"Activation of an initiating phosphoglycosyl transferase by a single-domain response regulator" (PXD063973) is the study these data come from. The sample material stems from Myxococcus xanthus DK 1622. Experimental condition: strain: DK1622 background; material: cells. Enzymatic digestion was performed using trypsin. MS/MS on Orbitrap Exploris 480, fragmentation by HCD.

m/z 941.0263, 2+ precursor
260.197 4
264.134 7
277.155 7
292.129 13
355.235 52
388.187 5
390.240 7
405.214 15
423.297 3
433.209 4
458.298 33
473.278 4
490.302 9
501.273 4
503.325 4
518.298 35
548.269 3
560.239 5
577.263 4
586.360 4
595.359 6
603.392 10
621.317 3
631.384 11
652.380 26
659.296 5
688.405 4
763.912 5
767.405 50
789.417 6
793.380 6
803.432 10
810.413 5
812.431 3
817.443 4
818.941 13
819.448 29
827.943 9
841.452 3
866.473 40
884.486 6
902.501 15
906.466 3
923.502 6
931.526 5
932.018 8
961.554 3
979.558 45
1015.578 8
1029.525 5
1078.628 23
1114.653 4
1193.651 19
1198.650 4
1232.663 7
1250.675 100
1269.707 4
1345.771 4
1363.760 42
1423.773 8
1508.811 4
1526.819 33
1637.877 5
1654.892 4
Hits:
#1 LLQYLGDVIVN[Deamidated]GHPTIK, 99%
Modified residues: deamidation on N11
Molecular formula: C87H141N21O25
Calculated monoisotopic mass: 1880.0407 Da
Bond coverage: 14 of 16
From protein: Pyruvate carboxylase (pyc, Q1D5L2)
Location: 474-490
Order not fixed by the main ion series: P14-T15, I16-K17
Peak assignments: 260.197 (y2); 264.134 (internal QY-CO); 277.155 (internal YL); 292.129 (internal QY); 355.235 (b3); 405.214 (internal LQY); 458.298 (y4); 490.302 (a4); 501.273 (b4-NH3); 518.298 (b4); 595.359 (y5); 631.384 (b5); 652.380 (y6); 688.405 (b6); 763.912 (y14++); 767.405 (y7); 803.432 (b7); 818.941 (y15-H2O++); 827.943 (y15++); 866.473 (y8); 884.486 (y16++); 902.501 (b8); 932.018 (p-H2O++); 961.554 (y9-H2O); 979.558 (y9); 1015.578 (b9); 1078.628 (y10); 1114.653 (b10); 1193.651 (y11); 1232.663 (y12-H2O); 1250.675 (y12); 1363.760 (y13); 1508.811 (y14-H2O); 1526.819 (y14); 1654.892 (y15)